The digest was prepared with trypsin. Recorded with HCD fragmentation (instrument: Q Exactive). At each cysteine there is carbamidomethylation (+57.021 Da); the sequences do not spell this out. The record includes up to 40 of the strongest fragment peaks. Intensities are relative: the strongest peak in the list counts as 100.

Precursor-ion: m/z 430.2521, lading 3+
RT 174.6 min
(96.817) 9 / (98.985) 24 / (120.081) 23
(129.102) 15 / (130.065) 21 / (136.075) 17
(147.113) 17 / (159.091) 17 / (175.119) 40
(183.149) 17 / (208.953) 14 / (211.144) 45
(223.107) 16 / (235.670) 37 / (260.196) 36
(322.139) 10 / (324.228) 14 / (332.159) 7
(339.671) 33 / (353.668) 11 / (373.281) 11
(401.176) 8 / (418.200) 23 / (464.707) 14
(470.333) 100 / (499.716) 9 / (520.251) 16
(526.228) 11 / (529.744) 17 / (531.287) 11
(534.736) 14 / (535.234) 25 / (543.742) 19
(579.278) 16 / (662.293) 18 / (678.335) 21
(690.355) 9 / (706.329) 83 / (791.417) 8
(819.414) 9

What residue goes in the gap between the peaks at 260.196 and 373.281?
The residue mass of leucine or isoleucine (L/I) is 113.084, which matches the gap of 113.085.

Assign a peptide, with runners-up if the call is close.
FRDTWIPLLK
Match probability: 99%

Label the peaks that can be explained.
120.081: imm F
129.102: y(1)-18
147.113: y(1)
159.091: imm W
183.149: IP-28 internal
211.144: IP internal
235.670: y(4)^2
260.196: y(2)
324.228: IPL internal
353.668: b(5)^2
373.281: y(3)
470.333: y(4)
520.251: b(4)
678.335: a(5)
706.329: b(5)
791.417: a(6)
819.414: b(6)

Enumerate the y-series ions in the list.
y1, y2, y3 and y4.